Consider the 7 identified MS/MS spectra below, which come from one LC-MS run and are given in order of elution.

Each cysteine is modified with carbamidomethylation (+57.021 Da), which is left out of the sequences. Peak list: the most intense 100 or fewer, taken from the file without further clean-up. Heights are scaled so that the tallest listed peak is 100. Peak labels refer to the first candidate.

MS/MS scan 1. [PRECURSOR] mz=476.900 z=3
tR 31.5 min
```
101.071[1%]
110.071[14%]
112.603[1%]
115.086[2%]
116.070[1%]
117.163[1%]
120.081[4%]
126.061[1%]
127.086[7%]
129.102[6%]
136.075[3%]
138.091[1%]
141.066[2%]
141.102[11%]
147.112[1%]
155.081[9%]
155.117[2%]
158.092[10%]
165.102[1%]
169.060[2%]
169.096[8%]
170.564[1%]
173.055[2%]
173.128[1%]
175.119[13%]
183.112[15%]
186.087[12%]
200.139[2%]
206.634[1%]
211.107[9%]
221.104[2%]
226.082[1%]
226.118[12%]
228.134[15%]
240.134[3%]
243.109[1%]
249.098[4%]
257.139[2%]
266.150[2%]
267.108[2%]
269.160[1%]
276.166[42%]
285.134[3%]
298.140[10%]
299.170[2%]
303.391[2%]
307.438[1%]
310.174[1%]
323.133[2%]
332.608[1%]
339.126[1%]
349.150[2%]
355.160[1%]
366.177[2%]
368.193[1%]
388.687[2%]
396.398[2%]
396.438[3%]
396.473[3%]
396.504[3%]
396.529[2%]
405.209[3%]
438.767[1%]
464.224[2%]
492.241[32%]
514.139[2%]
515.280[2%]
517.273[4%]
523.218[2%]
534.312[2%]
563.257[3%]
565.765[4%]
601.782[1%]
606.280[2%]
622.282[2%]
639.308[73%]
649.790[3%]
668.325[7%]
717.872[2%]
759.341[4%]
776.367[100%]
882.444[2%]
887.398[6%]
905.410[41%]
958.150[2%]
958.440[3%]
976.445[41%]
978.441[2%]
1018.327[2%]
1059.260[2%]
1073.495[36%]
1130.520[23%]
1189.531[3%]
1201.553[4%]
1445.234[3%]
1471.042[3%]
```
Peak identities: y1+ +R (175.119), y2+ +T (276.166), y3+ +E (405.209), y4+ +S (492.241), y5+ +F (639.308), y6+ +H (776.367), y6++ (388.687), y7+ +E (905.410), y8+ +A (976.445), y9+ +P (1073.495), y10+ +G (1130.520), y10++ (565.765), y11+ +A (1201.553), b2+ +IN (228.134), b3+ +A (299.170), y1-NH3+ (158.092), y5-NH3+ (622.282), y6-NH3+ (759.341), y7-H2O+ (887.398), y8-H2O+ (958.440), y12-NH3++ (649.790), b2-NH3+ (211.107), a2+ (200.139), internal GP-CO (127.086), internal PA-CO (141.102), internal GP (155.081), internal PA (169.096), internal NA (186.087), internal AGP (226.118), internal NAG (243.109), internal EH-H2O (249.098), internal HF-CO (257.139), internal EH (267.108), internal HF (285.134), internal PAE (298.140), internal GPAE (355.160), imm H (110.071), imm F (120.081)
Proposed sequence: INAGPAEHFSETR
How sure: 99%

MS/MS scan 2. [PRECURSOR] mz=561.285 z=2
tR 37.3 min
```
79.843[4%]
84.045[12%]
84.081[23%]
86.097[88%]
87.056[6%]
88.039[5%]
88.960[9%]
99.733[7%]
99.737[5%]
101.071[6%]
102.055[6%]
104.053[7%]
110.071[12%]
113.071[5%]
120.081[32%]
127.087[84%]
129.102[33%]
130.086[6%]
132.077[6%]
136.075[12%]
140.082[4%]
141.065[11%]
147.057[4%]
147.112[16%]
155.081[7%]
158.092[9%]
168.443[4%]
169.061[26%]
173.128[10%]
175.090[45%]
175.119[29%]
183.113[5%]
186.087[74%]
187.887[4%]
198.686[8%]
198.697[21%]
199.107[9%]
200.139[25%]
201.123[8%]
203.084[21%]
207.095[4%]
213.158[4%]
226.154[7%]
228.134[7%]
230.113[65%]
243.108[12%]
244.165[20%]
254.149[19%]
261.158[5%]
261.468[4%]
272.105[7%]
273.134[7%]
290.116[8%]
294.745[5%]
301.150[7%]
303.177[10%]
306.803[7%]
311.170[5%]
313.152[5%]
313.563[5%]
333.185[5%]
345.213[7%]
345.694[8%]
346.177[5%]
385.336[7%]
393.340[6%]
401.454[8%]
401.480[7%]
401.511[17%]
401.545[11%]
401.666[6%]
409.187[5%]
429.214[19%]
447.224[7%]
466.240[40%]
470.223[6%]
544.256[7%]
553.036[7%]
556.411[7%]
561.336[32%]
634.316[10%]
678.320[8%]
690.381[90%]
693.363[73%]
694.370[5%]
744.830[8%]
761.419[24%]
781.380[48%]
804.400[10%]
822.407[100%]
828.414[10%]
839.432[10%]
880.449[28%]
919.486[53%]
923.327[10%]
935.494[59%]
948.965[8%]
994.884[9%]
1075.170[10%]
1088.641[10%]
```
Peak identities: y1+ +K (147.112), y2+ +P (244.165), y3+ +T (345.213), y6+ +PTF (690.381), y6++ (345.694), y7+ +A (761.419), y9+ +SA (919.486), b2+ +AM (203.084), b3+ +S (290.116), y1-H2O+ (129.102), y1-NH3+ (130.086), y2-H2O+ (226.154), b3-H2O+ (272.105), a2+ (175.090), internal SAA (230.113), internal PTF (346.177), internal PTFT (447.224), imm K-NH3 (84.081), imm M (104.053), imm F (120.081)
Proposed sequence: AMSAAPTFTPK
How sure: 99%
Probable second peptide in the scan: ANIENIYQR (2+), giving y1+ (175.119), b2+ (186.087), y2+ (303.177), y3+ (466.240), y5+ (693.363), y6+ (822.407), y7+ (935.494)

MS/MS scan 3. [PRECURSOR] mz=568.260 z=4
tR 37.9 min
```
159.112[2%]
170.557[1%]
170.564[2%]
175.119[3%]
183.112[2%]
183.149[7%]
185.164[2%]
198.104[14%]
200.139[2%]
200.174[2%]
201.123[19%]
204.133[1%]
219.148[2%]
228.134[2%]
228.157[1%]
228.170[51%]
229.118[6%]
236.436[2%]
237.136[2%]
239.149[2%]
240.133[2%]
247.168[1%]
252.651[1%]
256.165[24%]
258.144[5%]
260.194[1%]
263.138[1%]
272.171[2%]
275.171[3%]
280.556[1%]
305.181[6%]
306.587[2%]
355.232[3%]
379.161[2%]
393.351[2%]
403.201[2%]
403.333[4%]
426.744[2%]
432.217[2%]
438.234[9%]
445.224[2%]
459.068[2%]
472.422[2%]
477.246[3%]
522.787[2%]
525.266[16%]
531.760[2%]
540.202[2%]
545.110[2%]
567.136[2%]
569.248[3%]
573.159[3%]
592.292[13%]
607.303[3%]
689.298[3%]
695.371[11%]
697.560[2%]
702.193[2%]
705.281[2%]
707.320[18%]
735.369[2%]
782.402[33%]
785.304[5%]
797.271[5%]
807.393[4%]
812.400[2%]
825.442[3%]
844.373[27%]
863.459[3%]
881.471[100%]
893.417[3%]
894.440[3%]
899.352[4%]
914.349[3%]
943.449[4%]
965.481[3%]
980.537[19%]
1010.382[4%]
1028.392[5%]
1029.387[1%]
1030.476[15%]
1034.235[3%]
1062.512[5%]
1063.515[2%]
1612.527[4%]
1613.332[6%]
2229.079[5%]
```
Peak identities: y3+ +SAK (305.181), y6+ +GTE (592.292), y7+ +D (707.320), y8+ +H (844.373), y9+ +V (943.449), y10+ +S (1030.476), b2+ +VE (229.118), b7+ (914.349), y2-H2O+ (200.139), a2+ (201.123)
Proposed sequence: VEDCCHLVNISVHDGTESAK
How sure: 90%

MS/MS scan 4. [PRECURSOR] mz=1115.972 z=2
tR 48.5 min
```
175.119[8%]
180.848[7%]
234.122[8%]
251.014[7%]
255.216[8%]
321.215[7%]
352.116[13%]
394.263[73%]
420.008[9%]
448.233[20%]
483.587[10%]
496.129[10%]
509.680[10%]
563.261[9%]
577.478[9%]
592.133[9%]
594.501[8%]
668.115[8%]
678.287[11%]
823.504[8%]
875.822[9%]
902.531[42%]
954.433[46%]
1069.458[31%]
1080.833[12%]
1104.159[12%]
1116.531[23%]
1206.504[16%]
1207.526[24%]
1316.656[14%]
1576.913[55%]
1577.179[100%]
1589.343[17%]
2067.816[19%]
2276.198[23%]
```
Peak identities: y1+ +R (175.119), y3+ +CL (448.233), y4+ +D (563.261), y5+ +D (678.287), y7+ +YI (954.433), y8+ +D (1069.458)
Proposed sequence: EIM(ox)SYQQEHDYIDDCLR
How sure: 90%

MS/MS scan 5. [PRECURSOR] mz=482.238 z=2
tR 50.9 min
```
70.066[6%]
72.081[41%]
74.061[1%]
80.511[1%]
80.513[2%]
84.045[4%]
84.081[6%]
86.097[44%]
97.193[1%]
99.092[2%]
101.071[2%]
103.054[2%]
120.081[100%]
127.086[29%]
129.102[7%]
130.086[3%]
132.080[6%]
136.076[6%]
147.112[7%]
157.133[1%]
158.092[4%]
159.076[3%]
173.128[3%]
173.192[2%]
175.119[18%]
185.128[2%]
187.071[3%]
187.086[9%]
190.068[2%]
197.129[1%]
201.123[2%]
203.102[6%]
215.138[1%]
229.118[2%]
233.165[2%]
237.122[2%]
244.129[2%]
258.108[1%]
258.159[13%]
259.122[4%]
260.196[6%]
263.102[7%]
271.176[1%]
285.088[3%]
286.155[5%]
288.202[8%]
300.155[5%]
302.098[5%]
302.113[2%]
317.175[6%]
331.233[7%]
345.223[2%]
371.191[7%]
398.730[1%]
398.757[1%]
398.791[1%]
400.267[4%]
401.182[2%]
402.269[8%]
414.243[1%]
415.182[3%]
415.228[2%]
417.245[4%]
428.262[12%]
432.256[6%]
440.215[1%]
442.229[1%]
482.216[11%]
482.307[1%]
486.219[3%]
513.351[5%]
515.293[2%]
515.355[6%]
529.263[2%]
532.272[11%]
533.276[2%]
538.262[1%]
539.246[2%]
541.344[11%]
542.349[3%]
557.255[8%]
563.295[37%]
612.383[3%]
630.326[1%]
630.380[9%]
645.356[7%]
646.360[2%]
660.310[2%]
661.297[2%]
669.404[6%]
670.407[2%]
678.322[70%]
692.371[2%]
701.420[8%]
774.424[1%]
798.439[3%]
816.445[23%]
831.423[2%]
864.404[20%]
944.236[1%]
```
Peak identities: y1+ +R (175.119), y2+ +L (288.202), y3+ +G (345.223), y4+ +S (432.256), y5+ +M (563.295), y6+ +D (678.322), y7+ +W (864.404), b2+ +VW (286.155), b3+ +D (401.182), y1-NH3+ (158.092), y2-NH3+ (271.176), y4-H2O+ (414.243), y4-NH3+ (415.228), y6-H2O+ (660.310), y6-NH3+ (661.297), a2+ (258.159), imm V (72.081), imm L/I (86.097)
Proposed sequence: VWDMSGLR
How sure: 99%
Probable second peptide in the scan: RATVLAGELDELR (3+), giving y3+ (417.245), b4+ (428.262), y4+ (532.272), b5+ (541.344), b6+ (612.383), y5+ (645.356), b7+ (669.404), y7+ (831.423)

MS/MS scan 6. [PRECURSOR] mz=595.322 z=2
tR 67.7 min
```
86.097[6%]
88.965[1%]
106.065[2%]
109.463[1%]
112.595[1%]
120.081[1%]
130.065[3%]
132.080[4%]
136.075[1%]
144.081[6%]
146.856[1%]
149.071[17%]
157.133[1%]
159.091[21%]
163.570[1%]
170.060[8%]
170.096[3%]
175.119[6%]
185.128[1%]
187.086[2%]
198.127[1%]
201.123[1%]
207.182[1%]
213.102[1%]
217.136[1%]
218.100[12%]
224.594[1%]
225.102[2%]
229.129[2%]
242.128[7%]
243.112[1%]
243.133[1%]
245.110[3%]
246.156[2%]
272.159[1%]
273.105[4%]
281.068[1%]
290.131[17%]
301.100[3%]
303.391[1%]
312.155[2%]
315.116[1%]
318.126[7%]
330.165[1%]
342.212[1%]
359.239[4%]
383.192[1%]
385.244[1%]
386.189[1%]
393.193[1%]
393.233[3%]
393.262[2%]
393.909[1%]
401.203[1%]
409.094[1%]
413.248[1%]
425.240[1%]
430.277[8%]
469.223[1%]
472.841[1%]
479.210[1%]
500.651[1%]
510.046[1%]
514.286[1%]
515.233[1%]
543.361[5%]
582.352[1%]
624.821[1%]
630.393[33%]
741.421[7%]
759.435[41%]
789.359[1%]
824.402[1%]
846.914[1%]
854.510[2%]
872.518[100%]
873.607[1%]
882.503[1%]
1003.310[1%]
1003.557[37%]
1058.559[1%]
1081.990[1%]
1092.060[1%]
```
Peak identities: y1+ +R (175.119), y2+ +A (246.156), y3+ +I (359.239), y4+ +A (430.277), y5+ +L (543.361), y6+ +S (630.393), y7+ +E (759.435), y8+ +L (872.518), y9+ +M (1003.557), b2+ +WM (318.126), y2-NH3+ (229.129), y3-NH3+ (342.212), y4-NH3+ (413.248), y7-H2O+ (741.421), y8-H2O+ (854.510), a2+ (290.131), internal LA-CO (157.133), internal LA (185.128), internal SL (201.123), internal LE (243.133), internal SLA (272.159), internal LES-H2O (312.155), internal LES (330.165), internal SLAI (385.244), internal ESLA (401.203), imm L/I (86.097), imm W (159.091)
Proposed sequence: WMLESLAIAR
How sure: 99%

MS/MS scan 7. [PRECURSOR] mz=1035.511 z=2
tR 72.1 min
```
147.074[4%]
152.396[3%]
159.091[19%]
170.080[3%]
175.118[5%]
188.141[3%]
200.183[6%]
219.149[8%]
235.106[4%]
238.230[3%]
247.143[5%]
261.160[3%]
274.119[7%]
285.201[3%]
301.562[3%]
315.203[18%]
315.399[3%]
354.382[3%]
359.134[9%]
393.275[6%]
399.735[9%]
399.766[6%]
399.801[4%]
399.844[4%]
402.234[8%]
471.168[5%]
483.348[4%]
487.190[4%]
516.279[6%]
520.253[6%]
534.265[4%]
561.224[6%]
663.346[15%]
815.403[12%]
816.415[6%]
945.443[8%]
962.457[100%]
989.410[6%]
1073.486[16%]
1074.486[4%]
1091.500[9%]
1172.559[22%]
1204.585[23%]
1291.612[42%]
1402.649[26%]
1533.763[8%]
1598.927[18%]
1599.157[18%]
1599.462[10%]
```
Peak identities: y3+ +PAK (315.203), y4+ +S (402.234), y5+ +N (516.279), y6+ +F (663.346), y9+ +PSD (962.457), y10+ +E (1091.500), y11+ +L (1204.585), y12+ +S (1291.612), b2+ +FV (247.143), y10-H2O+ (1073.486), y13-NH3+ (1402.649), b5-H2O+ (520.253), a2+ (219.149), internal SF (235.106), internal FI (261.160), y10-H2O+ 13C (1074.486)
Proposed sequence: FVGSFIQSLEPSDFNSPAK
How sure: 99%

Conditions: Material from Schistosoma mansoni was analysed. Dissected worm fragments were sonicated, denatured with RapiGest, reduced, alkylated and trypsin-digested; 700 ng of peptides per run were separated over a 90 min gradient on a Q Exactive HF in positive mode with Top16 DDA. Experimental condition: material: esophageal fragment of adult worm; time: adult, 45 days after mouse infection. The peptides result from digestion with trypsin. Mass spectrometer: Q Exactive HF.